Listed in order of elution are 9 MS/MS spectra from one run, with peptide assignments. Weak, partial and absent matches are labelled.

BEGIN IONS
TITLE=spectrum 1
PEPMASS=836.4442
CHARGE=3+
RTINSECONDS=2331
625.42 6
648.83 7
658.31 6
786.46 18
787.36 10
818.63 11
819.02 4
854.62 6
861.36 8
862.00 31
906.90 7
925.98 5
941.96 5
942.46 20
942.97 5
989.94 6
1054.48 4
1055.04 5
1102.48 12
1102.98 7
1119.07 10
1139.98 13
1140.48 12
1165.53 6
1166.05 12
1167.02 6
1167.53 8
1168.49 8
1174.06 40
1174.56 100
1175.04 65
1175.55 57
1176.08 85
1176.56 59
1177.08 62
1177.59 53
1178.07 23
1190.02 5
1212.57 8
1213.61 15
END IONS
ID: (+304.21)-PQQQPQQRPQQYAPQQPR - favoured
Measured neutral mass: 2506.311 Da
Fragment assignments: y5 (625.42) | y10 (1212.57) | y14++ (861.36) | b3 (658.31) | b4 (786.46) | b13++ (942.46) | b15++ (1054.48) | b16++ (1119.07) | b17++ (1167.53) | b4 isotope (787.36)

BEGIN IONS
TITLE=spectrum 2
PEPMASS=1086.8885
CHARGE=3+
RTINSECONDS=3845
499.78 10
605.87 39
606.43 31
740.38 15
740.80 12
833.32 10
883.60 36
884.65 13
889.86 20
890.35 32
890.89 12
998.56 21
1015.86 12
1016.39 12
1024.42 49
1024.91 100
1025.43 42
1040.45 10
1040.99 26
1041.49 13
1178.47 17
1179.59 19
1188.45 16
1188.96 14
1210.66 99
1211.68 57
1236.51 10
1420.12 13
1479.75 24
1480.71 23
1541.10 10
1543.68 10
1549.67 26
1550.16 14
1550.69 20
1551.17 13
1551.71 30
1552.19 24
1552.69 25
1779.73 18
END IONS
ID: (+304.21)-DVFTC(+57.02)NHGPFANNPGDPDDK(+304.21)K(+304.21) selected as M+1 - favoured or (+304.21)-DVFTC(+57.02)N(+0.98)HGPFANNPGDPDDK(+304.21)K(+304.21) - outside chance
Measured neutral mass: 3257.644 Da (M+1 peak)
Fragment assignments for the first candidate: y2 (883.60) | y3 (998.56) | y3++ (499.78) | y5 (1210.66) | y5++ (605.87) | y8 (1479.75) | y14++ (1040.99) | y20++ (1420.12) | b6 (1041.49) | b7 (1178.47) | b12++ (833.32) | b16++ (1024.91) | b19++ (1188.45) | b10++ or y8++ (740.38) | b13++ or y11++ (889.86) | b16-NH3++ or b16-H2O++ (1015.86) | y2 isotope (884.65) | y5 isotope (1211.68) | y8 isotope (1480.71)

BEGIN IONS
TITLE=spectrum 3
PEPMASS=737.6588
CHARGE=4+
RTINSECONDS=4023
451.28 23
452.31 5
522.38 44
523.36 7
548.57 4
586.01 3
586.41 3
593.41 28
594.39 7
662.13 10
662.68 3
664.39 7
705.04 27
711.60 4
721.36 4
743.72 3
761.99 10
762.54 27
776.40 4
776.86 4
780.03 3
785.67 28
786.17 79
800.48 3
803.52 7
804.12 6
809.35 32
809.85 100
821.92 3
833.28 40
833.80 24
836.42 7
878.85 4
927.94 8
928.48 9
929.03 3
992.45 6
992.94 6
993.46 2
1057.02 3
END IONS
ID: (+304.21)-TVTVGVRPEHFDIVEQN(+0.98)GAAAK(+304.21) - probable
Bond coverage: 10 of 21 | Measured neutral mass: 2946.606 Da
Fragment assignments: y1 (451.28) | y2 (522.38) | y3 (593.41) | y4 (664.39) | y5 (721.36) | y6 (836.42) | b5 (762.54) | b12++ (821.92) | b14++ (928.48) | b15++ (992.45) | b15+++ (662.13) | b16+++ (705.04) | b19+++ (786.17) | b20+++ (809.85) | b21+++ (833.28) | y1 isotope (452.31) | y2 isotope (523.36) | y3 isotope (594.39)

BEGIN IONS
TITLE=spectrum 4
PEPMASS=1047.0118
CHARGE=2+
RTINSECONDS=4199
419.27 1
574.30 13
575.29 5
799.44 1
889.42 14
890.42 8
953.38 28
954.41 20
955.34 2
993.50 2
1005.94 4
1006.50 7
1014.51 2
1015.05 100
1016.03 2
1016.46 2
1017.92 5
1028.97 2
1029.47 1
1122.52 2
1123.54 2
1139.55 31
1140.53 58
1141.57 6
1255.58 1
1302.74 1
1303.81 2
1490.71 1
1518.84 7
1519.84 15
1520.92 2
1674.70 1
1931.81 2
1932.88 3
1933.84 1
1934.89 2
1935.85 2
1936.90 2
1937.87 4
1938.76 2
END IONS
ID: (+304.21)-NGGSM(+15.99)ADPGSVSYLFNR selected as M+1 - uncertain
Measured neutral mass: 2092.009 Da (M+1 peak)
Fragment assignments: y6 (799.44) | y10 (1139.55) | b7 (953.38) | b7 isotope (954.41)

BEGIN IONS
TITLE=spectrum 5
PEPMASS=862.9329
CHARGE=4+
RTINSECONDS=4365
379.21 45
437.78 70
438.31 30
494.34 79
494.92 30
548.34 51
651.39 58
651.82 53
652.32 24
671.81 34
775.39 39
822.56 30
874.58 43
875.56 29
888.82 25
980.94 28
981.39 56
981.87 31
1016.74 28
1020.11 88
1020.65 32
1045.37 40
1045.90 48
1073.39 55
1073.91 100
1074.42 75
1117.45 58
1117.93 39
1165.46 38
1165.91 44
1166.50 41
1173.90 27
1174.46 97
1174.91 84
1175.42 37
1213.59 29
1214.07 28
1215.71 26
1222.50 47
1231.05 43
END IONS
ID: (+304.21)-GGVVSAVILNSGGANAC(+57.02)TGPQGFQDTHATAER selected as M+2 - probable
Bond coverage: 10 of 31 | Measured neutral mass: 3447.702 Da (M+2 peak)
Fragment assignments: y16++ (888.82) | y18++ (981.39) | y19++ (1016.74) | y20++ (1045.37) | y21++ (1073.91) | y22++ (1117.45) | y23++ (1174.46) | y24++ (1231.05) | b6 (775.39) | b7 (874.58) | b7 isotope (875.56)

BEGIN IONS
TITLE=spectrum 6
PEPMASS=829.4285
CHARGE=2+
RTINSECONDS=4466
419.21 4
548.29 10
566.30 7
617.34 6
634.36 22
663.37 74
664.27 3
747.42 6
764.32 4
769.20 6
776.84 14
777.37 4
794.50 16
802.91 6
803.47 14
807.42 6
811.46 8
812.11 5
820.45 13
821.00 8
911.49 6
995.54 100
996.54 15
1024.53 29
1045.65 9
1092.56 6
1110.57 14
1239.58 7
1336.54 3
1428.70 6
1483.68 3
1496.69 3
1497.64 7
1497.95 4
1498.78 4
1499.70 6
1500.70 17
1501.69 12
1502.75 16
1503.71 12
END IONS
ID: (+304.21)-NEN(+0.98)TFLPTNFR - secure
Bond coverage: 8 of 10 | Measured neutral mass: 1656.842 Da
Fragment assignments: y5 (634.36) | y8 (995.54) | y9 (1110.57) | y10 (1239.58) | b2 (548.29) | b3 (663.37) | b4 (764.32) | b5 (911.49) | b6 (1024.53) | b9 (1336.54) | b10 (1483.68) | y5-NH3 (617.34) | y9-H2O (1092.56) | prec-H2O++ (820.45) | b3 isotope (664.27) | y8 isotope (996.54)

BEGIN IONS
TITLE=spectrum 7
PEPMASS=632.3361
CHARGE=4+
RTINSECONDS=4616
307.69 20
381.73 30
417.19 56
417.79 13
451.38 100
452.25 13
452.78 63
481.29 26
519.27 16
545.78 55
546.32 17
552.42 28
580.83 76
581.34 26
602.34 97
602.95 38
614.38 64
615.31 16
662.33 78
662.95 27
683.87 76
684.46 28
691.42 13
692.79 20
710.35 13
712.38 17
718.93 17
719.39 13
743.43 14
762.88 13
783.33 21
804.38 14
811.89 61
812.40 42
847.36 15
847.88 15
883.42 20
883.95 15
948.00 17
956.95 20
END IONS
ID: (+304.21)-N(+0.98)GTLAAAGELYGTTSAEYK(+304.21) - probable
Bond coverage: 12 of 18 | Measured neutral mass: 2525.315 Da
Fragment assignments: y1 (451.38) | y2 (614.38) | y2++ (307.69) | y3 (743.43) | y7++ (552.42) | y8++ (580.83) | y9++ (662.33) | y10++ (718.93) | y11++ (783.33) | y12++ (811.89) | y13++ (847.36) | b4 (691.42) | b9++ (545.78) | b10++ (602.34) | b11++ (683.87) | b12++ (712.38) | b13++ (762.88) | b17++ (956.95) | b14-H2O++ (804.38) | b17-H2O++ (948.00) | y1 isotope (452.25) | y2 isotope (615.31)

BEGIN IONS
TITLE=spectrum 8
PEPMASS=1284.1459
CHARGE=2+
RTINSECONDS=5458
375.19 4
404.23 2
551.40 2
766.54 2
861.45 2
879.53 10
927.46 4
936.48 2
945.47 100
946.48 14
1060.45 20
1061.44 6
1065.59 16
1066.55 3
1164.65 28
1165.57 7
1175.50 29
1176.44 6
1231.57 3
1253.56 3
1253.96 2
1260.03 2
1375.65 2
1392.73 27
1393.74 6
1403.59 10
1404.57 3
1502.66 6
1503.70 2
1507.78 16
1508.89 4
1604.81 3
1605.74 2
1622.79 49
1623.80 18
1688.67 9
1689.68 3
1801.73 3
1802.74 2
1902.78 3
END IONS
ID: (+304.21)-VFNTLGEVLN(+0.98)DDPSTVADAER - secure
Bond coverage: 12 of 20 | Measured neutral mass: 2566.277 Da
Fragment assignments: y3 (375.19) | y9 (945.47) | y10 (1060.45) | y11 (1175.50) | y13 (1403.59) | y14 (1502.66) | y16 (1688.67) | y17 (1801.73) | y18 (1902.78) | b1 (404.23) | b2 (551.40) | b4 (766.54) | b5 (879.53) | b6 (936.48) | b7 (1065.59) | b8 (1164.65) | b10 (1392.73) | b11 (1507.78) | b12 (1622.79) | y9-H2O (927.46) | b5-H2O (861.45) | b10-NH3 (1375.65) | b12-H2O (1604.81) | y9 isotope (946.48) | y10 isotope (1061.44) | b7 isotope (1066.55) | b8 isotope (1165.57) | y11 isotope (1176.44) | b10 isotope (1393.74) | y13 isotope (1404.57) | y14 isotope (1503.70) | b11 isotope (1508.89) | b12 isotope (1623.80) | y16 isotope (1689.68) | y17 isotope (1802.74)

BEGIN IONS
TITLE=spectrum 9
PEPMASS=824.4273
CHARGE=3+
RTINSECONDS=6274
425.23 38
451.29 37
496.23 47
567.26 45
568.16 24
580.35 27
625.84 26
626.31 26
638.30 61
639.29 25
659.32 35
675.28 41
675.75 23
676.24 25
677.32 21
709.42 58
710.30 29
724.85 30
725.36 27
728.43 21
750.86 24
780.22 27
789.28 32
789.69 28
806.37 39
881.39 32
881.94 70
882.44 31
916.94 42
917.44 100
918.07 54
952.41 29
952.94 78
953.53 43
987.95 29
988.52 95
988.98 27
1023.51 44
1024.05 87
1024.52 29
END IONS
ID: (+304.21)-SGQTTDLN(+0.98)EVVEALAAAAYSR - uncertain or (+304.21)-SGQ(+0.98)TTDLNEVVEALAAAAYSR - outside chance
Measured neutral mass: 2470.260 Da
Fragment assignments for the first candidate: y3 (425.23) | y4 (496.23) | y5 (567.26) | y6 (638.30) | y7 (709.42) | y13++ (675.28) | y15++ (789.28) | b9++ (626.31) | b11++ (725.36) | b14++ (881.94) | b15++ (917.44) | b16++ (952.94) | b17++ (988.52) | b18++ (1024.05) | y6 isotope (639.29) | y7 isotope (710.30)

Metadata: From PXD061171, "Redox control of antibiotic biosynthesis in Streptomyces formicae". Organism: Streptomyces formicae. Conditions of this sample: material: whole-cell biomass; medium: SFM agar; time: 5 days growth. For digestion, trypsin was used. MS/MS on Orbitrap Eclipse, fragmentation by CID. The fragment scans are low resolution (about ±0.5 m/z).